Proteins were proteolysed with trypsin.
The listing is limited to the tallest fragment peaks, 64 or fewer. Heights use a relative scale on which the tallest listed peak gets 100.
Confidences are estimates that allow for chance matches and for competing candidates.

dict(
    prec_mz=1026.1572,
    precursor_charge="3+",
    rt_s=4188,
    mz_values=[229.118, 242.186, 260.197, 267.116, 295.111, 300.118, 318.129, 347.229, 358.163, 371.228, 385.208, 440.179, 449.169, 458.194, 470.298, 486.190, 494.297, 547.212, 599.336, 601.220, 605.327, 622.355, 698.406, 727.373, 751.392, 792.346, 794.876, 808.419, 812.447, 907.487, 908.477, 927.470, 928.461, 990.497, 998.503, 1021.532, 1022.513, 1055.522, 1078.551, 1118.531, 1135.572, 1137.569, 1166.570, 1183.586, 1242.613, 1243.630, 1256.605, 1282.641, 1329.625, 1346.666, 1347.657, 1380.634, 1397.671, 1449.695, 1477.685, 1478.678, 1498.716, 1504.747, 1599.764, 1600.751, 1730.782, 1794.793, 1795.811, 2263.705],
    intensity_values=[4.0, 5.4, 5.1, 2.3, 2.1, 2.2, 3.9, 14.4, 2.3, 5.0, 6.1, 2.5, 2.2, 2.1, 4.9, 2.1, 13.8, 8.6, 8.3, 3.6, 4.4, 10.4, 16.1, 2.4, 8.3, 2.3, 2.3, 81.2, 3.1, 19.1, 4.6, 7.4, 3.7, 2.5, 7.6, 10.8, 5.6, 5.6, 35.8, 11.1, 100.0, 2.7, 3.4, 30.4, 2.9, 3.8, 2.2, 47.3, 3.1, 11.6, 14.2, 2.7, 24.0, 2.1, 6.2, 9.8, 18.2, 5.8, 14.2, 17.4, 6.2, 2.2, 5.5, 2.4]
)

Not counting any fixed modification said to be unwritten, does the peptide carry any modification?
No modification to report.

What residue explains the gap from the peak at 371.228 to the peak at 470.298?
A residue mass of 99.068, that of valine (V), matches the observed gap of 99.070.

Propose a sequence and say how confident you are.
LKEVEVNDAGQYMTTDFGGNVGEQFSLK (high)

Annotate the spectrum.
| m/z | ion |
|---|---|
| 260.197 | y2 |
| 347.229 | y3 |
| 494.297 | y4 |
| 622.355 | y5 |
| 751.392 | y6 |
| 808.419 | y7 |
| 907.487 | y8 |
| 1021.532 | y9 |
| 1078.551 | y10 |
| 1135.572 | y11 |
| 1282.641 | y12 |
| 1397.671 | y13 |
| 1498.716 | y14 |
| 1599.764 | y15 |
| 1730.782 | y16 |
| 242.186 | b2 |
| 371.228 | b3 |
| 470.298 | b4 |
| 599.336 | b5 |
| 698.406 | b6 |
| 812.447 | b7 |
| 927.470 | b8 |
| 998.503 | b9 |
| 1055.522 | b10 |
| 1183.586 | b11 |
| 1346.666 | b12 |
| 1477.685 | b13 |
| 1794.793 | b16 |
| 605.327 | y5-NH3 |
| 1118.531 | y11-NH3 |
| 1380.634 | y13-NH3 |
| 1166.570 | b11-NH3 |
| 1329.625 | b12-NH3 |
| 1449.695 | a13 |
| 229.118 | int. EV |
| 267.116 | int. YM-CO |
| 295.111 | int. YM |
| 300.118 | int. TTD-H2O |
| 318.129 | int. TTD |
| 358.163 | int. EVE |
| 449.169 | int. MTTD |
| 1478.678 | b13+i |

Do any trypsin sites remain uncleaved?
1 altogether: after K2.

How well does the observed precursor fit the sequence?
Error in ppm: +0.1 (calculated m/z 1026.1571).

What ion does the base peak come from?
It is y11 at m/z 1135.572: the last 11 residues (GGNVGEQFSLK), charge 1+.

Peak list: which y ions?
y2, y3, y4, y5, y6, y7, y8, y9, y10, y11, y12, y13, y14, y15 and y16.